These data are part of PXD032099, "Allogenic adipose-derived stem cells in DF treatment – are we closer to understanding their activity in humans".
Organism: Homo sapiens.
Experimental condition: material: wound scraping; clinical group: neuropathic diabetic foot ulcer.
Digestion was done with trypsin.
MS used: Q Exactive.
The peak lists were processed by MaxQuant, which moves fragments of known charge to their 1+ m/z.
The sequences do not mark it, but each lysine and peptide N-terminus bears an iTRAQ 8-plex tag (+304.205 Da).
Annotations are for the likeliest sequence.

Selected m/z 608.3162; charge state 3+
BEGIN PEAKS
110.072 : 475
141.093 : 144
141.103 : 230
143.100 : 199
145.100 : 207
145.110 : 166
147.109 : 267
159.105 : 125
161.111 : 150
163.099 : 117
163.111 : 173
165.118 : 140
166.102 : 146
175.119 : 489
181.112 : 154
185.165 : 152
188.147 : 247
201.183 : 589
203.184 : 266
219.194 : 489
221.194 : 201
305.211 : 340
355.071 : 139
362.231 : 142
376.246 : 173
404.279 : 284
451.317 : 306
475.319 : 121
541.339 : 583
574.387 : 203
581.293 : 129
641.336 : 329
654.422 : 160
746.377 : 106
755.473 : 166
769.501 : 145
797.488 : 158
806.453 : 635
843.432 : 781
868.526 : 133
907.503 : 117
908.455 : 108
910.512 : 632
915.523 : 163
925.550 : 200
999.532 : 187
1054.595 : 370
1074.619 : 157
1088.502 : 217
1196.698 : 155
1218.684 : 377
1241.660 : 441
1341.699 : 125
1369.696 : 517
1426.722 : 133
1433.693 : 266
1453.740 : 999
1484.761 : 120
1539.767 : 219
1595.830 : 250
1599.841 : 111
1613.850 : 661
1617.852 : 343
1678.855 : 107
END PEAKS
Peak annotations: 175.119 (y1), 746.377 (y7), 843.432 (y8), 999.532 (y9), 1241.660 (y11), 581.293 (b2), 1433.693 (b10), 915.523 (b5-CH4SO), 1369.696 (b10-CH4SO), 305.211 (whole tag)
Match: M[Oxidation]ELERPGGNEITR at M+1 0.55
Neutral mass: 1821.927 Da (M+1 peak)